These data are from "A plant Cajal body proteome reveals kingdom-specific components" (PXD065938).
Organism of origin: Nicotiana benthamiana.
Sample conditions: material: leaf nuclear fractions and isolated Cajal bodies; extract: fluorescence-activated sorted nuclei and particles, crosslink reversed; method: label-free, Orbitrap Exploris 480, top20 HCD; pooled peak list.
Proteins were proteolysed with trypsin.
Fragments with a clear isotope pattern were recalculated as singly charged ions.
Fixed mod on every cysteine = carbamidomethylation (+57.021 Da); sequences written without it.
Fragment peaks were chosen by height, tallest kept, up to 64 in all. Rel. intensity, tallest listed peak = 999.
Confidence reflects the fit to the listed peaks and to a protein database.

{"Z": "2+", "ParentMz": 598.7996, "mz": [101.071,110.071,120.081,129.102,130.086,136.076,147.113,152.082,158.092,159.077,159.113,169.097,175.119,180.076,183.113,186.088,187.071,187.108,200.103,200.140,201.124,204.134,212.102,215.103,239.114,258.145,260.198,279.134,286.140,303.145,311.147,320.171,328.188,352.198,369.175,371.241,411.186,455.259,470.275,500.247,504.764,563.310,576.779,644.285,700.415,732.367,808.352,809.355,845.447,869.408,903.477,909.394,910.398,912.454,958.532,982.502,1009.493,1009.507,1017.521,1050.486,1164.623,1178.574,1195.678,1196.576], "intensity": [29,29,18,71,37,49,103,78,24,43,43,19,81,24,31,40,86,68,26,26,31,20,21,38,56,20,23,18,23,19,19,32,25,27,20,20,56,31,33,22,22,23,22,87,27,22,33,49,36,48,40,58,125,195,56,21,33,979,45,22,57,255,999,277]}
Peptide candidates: {"(ac)-HNEVDQTALK": "40%"}
Peak labels:
immonium Q 101.071
immonium H 110.071
y1-H2O+ 129.102
y1-NH3+ 130.086
y1+ 147.113
a1+ 152.082
b1+ 180.076
y2+ 260.198
y8+ 903.477
y9+ 1017.521
b9+ 1050.486